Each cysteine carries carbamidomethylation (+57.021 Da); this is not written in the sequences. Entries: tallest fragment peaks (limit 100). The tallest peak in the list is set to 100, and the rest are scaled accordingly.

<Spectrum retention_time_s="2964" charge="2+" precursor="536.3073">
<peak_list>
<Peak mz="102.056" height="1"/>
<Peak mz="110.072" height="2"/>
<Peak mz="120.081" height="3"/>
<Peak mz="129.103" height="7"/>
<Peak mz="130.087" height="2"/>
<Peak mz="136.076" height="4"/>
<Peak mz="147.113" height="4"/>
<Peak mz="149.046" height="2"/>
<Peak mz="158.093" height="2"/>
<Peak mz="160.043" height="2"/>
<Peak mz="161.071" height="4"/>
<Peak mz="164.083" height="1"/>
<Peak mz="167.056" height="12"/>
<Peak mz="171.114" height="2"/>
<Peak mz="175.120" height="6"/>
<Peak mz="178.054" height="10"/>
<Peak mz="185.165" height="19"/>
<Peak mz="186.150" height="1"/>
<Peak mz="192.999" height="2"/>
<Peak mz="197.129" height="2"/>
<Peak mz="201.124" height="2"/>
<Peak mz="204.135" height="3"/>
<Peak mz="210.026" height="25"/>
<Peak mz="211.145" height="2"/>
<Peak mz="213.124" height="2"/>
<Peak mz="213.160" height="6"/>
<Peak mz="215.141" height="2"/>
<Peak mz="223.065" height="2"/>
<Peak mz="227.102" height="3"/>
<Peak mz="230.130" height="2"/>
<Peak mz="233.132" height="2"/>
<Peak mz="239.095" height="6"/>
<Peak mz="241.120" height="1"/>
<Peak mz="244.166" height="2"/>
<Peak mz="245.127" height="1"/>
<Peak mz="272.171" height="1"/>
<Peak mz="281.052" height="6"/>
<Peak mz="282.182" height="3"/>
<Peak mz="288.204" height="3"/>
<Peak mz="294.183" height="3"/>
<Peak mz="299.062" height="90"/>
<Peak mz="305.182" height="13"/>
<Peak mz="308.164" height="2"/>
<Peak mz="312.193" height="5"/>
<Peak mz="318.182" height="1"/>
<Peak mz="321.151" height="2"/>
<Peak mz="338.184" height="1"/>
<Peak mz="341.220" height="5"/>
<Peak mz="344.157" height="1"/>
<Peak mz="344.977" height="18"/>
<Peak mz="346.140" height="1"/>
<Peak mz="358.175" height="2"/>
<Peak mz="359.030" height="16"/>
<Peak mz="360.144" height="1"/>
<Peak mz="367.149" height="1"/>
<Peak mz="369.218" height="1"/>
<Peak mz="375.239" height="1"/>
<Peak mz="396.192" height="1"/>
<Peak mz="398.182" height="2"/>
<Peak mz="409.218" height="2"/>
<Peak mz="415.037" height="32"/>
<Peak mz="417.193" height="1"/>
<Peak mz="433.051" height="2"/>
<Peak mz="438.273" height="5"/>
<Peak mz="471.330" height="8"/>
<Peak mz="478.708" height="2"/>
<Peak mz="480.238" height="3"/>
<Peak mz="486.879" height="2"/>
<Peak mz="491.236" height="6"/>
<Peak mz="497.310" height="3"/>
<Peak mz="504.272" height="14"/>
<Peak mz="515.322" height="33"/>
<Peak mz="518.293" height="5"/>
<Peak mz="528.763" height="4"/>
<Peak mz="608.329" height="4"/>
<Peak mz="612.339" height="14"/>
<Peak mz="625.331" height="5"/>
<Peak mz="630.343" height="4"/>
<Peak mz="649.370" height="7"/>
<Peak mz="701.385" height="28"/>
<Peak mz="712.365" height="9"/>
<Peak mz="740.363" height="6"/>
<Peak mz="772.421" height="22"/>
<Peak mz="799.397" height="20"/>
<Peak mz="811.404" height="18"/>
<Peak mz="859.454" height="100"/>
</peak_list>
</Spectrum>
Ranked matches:
#1 VLSAAS[Formyl]PLTGK (0.90)
Modified residues: formylation on S6
Elemental formula: C47H82N12O16
Backbone bonds with an ion: 8 of 10
Source protein: Uncharacterized protein (CHLRE_09g405500v5, A0A2K3DF70)
Neutral mass: 1070.600 Da
Order not fixed by the main ion series: V1-L2, P7-L8
Annotation:
* 129.103 = y1-H2O
* 130.087 = y1-NH3
* 147.113 = y1
* 185.165 = a2
* 204.135 = y2
* 213.160 = b2
* 282.182 = b3-H2O
* 294.183 = internal PLT-H2O
* 305.182 = y3
* 312.193 = internal PLT
* 497.310 = y5-H2O
* 515.322 = y5
* 612.339 = y6-H2O
* 630.343 = y6
* 701.385 = y7
* 772.421 = y8
* 859.454 = y9

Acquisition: Species: Chlamydomonas reinhardtii. Lipid droplets isolated by sucrose gradient flotation from French-press lysed N-starved cells, detergent and salt washed, trypsin digested, nanoLC-MS/MS on Q Exactive HF, label-free. Digestion of the proteins employed trypsin. The experiment used Q Exactive HF as its mass spectrometer.